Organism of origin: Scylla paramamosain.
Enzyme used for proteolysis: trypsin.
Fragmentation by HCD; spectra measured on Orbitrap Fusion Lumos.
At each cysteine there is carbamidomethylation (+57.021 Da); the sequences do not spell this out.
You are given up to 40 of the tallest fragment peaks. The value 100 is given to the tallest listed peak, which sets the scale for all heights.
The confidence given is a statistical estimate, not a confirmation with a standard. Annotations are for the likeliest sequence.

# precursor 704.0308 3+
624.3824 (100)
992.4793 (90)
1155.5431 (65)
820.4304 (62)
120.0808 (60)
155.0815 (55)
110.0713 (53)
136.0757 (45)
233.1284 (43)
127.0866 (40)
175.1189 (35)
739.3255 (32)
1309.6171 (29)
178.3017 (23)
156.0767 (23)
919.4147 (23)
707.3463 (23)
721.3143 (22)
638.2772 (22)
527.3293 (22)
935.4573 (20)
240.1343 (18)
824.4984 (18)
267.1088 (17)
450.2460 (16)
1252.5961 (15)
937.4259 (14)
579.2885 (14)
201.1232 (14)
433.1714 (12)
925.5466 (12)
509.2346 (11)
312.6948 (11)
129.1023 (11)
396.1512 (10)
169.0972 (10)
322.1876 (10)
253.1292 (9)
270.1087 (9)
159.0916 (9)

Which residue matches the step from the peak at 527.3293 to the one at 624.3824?
Peak-to-peak difference 97.0531; matches proline (P), residue mass 97.0528.

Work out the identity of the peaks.
110.0713 [immonium H] | 120.0808 [immonium F] | 240.1343 [PAA internal] | 267.1088 [b2] | 312.6948 [y6^2] | 396.1512 [b3] | 509.2346 [b4] | 527.3293 [y5] | 624.3824 [y6] | 638.2772 [b5] | 721.3143 [b6-H2O] | 739.3255 [b6] | 824.4984 [y8] | 919.4147 [b8-H2O] | 925.5466 [y9] | 937.4259 [b8]

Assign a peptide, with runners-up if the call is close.
1. HEELETPTFTTSIPAAIRP: very high, 99%